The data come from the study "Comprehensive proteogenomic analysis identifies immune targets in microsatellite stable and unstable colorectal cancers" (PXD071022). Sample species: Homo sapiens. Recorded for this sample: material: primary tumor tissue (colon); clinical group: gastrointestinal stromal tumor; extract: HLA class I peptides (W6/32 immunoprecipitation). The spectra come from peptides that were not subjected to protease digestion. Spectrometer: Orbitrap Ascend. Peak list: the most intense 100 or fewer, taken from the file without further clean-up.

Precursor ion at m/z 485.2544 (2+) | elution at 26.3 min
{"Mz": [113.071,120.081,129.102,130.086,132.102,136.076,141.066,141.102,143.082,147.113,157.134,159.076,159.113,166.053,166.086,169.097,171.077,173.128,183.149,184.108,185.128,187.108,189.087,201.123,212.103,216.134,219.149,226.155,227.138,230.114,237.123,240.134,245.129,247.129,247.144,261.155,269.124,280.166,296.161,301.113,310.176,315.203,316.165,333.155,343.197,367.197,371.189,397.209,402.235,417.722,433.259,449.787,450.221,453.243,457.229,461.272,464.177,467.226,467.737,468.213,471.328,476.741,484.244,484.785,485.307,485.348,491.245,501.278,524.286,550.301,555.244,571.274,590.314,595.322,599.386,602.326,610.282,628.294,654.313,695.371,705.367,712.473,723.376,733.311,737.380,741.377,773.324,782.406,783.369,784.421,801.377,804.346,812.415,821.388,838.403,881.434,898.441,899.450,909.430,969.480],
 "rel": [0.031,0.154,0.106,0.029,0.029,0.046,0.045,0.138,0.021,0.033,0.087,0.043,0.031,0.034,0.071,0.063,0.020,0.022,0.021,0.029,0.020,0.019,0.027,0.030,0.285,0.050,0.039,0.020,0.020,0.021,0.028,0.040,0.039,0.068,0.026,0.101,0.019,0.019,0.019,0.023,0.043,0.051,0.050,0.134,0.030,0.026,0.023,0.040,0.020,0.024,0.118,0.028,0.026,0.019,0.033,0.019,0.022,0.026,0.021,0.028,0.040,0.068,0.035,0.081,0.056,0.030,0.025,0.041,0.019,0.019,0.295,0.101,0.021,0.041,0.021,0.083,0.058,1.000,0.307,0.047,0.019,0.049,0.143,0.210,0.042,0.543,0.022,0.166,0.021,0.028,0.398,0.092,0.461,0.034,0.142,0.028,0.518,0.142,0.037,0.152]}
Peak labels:
- 132.10: y1
- 247.13: y2
- 226.16: b2
- 524.29: b5
- 595.32: b6
- 723.38: b7
- 838.40: b8
- 705.37: b7-H2O
- 821.39: b8-NH3
- 476.74: precursor-NH3++
Matches:
* KPPSNAQDL 90%
Molecular formula: C41H68N12O15
Precursor error: +1.6 ppm
Intensity explained: 7%
Cleavages seen: 5 of 8
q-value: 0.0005
Species: Homo sapiens
Observed mass: 968.494 Da
Residues the ladder does not order: K1-P2, P3-N5
Likely also present: APFVSKSSM[+15.9949] [z=2] - y1 166.05, b2 169.10, b3 316.17, y4 468.21, y5 555.24, y6 654.31, y7 801.38